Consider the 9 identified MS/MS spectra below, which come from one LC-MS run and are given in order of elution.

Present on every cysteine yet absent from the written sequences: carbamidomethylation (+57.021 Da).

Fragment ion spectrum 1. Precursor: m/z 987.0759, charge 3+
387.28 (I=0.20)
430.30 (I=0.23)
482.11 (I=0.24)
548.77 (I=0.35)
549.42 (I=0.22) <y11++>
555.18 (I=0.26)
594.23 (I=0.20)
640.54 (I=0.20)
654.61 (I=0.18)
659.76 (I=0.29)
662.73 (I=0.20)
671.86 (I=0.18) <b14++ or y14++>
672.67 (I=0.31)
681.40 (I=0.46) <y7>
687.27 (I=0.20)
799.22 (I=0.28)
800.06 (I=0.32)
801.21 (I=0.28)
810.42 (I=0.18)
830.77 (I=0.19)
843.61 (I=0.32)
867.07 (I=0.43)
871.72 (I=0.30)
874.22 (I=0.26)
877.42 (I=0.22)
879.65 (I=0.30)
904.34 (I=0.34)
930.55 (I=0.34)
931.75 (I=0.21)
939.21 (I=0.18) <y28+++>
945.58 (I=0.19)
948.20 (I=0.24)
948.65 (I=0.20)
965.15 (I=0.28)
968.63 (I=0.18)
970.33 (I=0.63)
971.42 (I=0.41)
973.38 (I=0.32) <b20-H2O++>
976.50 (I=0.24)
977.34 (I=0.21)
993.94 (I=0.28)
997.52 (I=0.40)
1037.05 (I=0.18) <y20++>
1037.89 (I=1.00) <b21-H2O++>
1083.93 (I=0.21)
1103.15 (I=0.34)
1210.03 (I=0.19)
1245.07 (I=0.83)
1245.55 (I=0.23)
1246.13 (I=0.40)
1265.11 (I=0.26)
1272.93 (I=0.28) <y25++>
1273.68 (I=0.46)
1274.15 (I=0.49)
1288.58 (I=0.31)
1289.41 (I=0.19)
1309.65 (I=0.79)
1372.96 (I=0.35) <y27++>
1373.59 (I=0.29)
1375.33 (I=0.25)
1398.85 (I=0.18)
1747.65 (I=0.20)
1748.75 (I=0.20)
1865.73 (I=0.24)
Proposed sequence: GSAEAGPSTEPDDKCDGGMTEADHGTPAAK, very likely
Calculated monoisotopic mass: 2958.2244 Da
Precursor error: -6.2 ppm
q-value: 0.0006
Protein match: AAA domain-containing protein (AB1Y20_020639, A0AB34JVR8)
Precursor neutral mass: 2958.206 Da

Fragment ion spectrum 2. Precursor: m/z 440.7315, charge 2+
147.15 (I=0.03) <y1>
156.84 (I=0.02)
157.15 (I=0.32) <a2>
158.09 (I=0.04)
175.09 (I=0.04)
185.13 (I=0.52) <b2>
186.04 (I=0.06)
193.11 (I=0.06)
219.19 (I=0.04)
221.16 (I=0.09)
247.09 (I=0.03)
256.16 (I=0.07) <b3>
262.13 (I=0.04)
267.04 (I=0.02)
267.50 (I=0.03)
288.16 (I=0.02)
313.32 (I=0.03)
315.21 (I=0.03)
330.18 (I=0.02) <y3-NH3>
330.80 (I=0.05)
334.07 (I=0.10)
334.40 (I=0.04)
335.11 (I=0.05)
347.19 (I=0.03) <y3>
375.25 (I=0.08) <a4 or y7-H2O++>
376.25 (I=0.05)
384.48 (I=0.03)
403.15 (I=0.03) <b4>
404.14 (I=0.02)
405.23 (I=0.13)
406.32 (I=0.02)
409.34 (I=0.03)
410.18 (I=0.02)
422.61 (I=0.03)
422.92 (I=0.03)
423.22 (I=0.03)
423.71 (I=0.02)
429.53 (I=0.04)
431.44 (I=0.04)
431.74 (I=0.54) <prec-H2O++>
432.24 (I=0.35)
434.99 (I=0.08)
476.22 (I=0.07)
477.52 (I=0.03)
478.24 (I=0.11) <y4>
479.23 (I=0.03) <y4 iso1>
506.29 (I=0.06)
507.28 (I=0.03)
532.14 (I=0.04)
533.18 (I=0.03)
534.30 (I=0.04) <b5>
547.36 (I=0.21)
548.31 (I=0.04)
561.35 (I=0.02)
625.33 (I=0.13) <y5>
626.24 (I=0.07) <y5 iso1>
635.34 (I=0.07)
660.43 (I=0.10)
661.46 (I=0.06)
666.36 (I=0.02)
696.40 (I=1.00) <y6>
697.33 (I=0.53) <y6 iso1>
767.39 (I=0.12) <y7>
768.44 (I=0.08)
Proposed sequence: LAAFMAEK, near certain
Calculated monoisotopic mass: 879.4524 Da
Precursor error: -4.5 ppm
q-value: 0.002
Protein match: fumarate hydratase (AB1Y20_002565, A0AB34J9P3)
Precursor neutral mass: 879.448 Da

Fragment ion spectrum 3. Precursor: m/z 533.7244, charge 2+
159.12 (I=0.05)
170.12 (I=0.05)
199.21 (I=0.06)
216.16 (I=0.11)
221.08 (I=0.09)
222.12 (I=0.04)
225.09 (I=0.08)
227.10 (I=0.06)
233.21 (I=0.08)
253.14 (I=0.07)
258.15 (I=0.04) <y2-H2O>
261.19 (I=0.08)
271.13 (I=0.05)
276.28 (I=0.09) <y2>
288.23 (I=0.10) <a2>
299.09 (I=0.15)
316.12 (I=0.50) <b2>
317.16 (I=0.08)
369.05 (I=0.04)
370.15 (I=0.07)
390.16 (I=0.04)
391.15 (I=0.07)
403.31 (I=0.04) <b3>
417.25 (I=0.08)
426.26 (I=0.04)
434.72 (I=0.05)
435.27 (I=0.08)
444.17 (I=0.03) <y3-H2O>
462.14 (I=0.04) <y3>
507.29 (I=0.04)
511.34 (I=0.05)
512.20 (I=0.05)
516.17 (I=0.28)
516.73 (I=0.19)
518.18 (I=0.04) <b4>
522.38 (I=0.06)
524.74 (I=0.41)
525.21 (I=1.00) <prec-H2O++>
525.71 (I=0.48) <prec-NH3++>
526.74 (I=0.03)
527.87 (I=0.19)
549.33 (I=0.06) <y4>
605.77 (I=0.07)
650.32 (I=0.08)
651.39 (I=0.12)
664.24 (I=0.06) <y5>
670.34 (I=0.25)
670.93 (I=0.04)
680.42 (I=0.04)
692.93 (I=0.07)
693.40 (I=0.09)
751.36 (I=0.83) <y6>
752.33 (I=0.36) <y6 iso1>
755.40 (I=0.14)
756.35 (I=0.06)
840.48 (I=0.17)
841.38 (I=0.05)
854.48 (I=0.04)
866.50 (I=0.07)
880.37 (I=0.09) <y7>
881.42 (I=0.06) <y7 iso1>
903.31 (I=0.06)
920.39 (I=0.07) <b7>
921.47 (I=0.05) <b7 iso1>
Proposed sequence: WESDSWEK, near certain
Calculated monoisotopic mass: 1065.4403 Da
Precursor error: -5.7 ppm
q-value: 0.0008
Protein match: RanBD1 domain-containing protein (AB1Y20_021016, A0AB34JL32)
Precursor neutral mass: 1065.434 Da

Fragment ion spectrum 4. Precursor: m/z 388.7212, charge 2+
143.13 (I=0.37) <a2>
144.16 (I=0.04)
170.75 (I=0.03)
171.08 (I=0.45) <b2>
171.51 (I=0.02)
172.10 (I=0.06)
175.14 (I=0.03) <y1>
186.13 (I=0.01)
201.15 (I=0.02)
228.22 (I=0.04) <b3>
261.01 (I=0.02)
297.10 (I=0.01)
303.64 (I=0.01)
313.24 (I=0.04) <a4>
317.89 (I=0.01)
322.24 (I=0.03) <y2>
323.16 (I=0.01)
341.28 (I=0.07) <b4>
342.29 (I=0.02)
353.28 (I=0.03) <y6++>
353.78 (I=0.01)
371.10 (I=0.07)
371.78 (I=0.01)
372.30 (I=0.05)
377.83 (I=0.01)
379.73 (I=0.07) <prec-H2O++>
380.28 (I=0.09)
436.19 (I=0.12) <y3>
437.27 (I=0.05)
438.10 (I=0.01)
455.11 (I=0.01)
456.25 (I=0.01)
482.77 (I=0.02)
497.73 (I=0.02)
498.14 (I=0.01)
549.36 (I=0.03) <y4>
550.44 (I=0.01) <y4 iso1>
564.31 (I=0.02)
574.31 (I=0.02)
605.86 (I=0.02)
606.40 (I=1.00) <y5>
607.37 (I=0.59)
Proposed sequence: AVGLNFR, near certain
Calculated monoisotopic mass: 775.4341 Da
Precursor error: -8.0 ppm
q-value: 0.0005
Precursor neutral mass: 775.428 Da

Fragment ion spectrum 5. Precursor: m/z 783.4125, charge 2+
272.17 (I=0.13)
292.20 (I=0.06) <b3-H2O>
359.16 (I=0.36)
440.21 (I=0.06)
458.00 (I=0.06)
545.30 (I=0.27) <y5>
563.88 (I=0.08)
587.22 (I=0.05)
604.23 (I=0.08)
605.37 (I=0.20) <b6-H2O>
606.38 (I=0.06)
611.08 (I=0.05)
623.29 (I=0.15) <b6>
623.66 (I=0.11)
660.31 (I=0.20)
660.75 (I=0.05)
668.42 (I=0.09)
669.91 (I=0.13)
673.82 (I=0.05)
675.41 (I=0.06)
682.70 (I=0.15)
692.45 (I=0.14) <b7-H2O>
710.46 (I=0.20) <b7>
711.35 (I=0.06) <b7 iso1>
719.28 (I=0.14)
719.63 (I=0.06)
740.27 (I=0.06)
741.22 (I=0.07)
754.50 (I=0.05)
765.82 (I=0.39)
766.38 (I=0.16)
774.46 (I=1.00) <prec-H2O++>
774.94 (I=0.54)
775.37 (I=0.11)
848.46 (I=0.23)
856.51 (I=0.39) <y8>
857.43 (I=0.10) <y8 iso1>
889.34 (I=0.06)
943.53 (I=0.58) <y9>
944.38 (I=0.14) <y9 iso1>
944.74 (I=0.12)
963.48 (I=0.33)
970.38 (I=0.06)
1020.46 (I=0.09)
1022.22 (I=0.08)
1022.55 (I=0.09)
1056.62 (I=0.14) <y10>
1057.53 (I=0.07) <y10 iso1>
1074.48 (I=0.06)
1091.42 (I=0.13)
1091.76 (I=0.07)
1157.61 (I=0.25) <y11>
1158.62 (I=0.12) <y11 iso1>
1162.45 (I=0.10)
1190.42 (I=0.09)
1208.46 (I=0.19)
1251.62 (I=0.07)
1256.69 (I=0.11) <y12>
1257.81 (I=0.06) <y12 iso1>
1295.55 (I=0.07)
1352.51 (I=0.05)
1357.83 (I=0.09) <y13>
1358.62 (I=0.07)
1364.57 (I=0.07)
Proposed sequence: AHTVTLSPDVVEAAR, near certain
Calculated monoisotopic mass: 1564.8209 Da
Precursor error: -6.7 ppm
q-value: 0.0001
Protein match: Aconitate hydratase B (AB1Y20_016560, A0AB34IB11)
Precursor neutral mass: 1564.810 Da

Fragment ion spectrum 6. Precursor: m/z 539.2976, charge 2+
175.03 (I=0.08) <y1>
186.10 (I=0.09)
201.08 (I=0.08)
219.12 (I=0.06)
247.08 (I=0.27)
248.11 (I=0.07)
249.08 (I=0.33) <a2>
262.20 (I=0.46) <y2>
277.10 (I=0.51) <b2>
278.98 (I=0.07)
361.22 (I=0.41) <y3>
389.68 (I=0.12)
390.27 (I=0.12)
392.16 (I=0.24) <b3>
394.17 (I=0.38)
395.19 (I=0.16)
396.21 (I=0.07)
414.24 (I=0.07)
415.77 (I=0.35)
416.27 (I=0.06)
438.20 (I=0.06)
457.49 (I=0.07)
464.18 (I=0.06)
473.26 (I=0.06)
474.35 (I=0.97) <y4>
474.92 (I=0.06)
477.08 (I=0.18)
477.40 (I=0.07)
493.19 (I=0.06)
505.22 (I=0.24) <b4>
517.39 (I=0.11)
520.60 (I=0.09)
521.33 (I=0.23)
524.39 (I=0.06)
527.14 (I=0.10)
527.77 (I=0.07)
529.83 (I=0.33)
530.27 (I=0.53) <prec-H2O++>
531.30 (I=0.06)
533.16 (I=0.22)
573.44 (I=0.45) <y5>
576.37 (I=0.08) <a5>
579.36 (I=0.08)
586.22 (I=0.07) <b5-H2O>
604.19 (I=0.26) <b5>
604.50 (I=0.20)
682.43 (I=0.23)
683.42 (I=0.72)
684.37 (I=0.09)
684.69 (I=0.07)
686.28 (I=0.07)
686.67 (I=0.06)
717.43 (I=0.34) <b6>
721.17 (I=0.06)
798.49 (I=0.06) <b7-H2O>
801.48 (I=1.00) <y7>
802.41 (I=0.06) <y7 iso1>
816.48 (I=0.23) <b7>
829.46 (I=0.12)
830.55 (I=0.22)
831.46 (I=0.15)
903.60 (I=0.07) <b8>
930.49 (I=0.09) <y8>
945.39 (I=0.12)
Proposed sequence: FEDLVLVSR, near certain
Calculated monoisotopic mass: 1076.5866 Da
Precursor error: -5.5 ppm
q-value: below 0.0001
Protein match: Phytanoyl-CoA dioxygenase (AB1Y20_011167, A0AB34IMK7)
Precursor neutral mass: 1076.581 Da

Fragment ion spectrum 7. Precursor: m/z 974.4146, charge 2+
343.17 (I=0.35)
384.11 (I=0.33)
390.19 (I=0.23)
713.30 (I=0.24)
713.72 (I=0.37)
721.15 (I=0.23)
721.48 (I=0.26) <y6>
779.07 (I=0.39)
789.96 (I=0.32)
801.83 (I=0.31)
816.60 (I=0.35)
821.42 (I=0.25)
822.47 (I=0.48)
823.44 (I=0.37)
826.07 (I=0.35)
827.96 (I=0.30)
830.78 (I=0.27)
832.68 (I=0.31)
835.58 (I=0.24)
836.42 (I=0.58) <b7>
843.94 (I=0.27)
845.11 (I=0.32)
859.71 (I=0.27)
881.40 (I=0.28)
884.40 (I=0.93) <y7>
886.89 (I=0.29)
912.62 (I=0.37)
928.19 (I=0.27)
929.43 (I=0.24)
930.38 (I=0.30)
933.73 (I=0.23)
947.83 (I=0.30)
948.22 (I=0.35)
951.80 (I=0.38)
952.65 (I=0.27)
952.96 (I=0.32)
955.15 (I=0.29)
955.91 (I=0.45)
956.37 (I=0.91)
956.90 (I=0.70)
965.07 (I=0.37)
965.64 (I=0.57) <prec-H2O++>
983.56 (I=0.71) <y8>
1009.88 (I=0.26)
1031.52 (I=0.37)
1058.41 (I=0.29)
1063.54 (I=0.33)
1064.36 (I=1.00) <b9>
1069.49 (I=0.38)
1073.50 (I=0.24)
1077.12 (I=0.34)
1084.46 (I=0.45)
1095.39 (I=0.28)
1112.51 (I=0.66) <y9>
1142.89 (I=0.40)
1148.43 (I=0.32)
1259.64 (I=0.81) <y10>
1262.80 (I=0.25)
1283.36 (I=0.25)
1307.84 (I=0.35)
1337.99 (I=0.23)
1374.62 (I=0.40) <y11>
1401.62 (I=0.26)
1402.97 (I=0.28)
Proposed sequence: IESDEDFEVYNTAMER, very likely
Calculated monoisotopic mass: 1946.8204 Da
Precursor error: -2.9 ppm
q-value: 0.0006
Protein match: Uncharacterized protein (AB1Y20_009984, A0AB34K6Y4)
Precursor neutral mass: 1946.815 Da

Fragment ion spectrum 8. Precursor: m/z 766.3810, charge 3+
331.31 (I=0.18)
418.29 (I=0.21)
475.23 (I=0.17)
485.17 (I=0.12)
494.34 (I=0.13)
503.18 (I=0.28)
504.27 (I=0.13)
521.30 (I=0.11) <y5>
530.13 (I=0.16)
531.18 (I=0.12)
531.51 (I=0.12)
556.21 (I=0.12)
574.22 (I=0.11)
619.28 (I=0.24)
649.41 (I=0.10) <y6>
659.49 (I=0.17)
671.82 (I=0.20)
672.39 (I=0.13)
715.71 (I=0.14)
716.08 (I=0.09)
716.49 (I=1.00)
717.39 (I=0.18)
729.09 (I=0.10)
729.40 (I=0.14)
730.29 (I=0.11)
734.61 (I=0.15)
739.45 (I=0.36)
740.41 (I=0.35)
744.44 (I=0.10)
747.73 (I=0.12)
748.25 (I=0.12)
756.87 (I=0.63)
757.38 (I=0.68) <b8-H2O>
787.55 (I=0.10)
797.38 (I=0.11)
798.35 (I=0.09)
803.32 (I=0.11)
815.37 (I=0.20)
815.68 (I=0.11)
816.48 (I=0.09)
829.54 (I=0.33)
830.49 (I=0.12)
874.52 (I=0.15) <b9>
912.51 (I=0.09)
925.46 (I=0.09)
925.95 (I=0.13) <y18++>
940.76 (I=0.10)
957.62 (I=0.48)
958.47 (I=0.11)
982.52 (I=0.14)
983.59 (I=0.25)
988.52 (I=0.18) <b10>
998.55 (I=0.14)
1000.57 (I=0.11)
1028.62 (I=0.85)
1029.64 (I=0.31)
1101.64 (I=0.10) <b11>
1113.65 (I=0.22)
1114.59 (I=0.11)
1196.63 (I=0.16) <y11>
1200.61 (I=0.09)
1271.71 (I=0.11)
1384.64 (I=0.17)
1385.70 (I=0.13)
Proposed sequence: [Gln->pyro-Glu]-QTPHGGTLVNLFGEVDKSTADK, very likely
Calculated monoisotopic mass: 2296.1335 Da
Precursor error: -5.4 ppm
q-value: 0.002
Protein match: sulfate adenylyltransferase (AB1Y20_018687, A0AB34JS56)
Precursor neutral mass: 2296.121 Da

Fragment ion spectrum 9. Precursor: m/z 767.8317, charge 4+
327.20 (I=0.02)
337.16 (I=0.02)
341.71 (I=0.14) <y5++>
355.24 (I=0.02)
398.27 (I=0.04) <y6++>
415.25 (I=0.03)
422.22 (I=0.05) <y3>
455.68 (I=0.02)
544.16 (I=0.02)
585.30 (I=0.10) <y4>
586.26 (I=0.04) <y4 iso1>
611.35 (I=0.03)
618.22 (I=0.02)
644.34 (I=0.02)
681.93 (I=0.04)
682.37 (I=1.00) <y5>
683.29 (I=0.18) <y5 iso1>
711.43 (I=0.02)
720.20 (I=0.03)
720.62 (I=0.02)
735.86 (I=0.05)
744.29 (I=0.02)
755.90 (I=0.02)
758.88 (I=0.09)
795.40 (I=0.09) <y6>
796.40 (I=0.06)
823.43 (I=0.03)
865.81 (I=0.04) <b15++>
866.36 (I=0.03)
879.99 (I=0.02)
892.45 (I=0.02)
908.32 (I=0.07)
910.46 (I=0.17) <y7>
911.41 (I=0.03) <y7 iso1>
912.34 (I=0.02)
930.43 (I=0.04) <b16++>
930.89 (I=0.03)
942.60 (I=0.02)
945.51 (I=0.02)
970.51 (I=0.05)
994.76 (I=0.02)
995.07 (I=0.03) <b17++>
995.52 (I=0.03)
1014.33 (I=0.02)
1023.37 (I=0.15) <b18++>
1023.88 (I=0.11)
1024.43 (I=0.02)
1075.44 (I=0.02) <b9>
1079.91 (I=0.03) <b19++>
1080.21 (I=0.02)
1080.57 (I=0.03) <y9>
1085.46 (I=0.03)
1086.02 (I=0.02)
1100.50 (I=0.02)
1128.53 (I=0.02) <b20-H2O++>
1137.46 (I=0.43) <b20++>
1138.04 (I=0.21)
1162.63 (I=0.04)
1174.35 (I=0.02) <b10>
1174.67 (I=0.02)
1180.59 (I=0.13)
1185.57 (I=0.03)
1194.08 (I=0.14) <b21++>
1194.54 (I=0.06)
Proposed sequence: SFECDGDTYVLDKAEEEGIDLPYSCR, near certain
Calculated monoisotopic mass: 3067.3063 Da
Precursor error: -2.8 ppm
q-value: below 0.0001
Protein match: Ferredoxin (AB1Y20_021597, A0AB34JKM0)
Precursor neutral mass: 3067.298 Da

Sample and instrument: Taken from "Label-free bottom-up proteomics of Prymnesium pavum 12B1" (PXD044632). Species sampled: Prymnesium parvum. Recorded for this sample: strain: 12B1; material: lyophilized cell pellet; extract: tryptic peptides (urea/SDS lysate). enzyme=trypsin. Fragmentation was carried out by CID, with Orbitrap Fusion as the instrument. Low-resolution MS/MS; allow 0.5 m/z on fragment masses.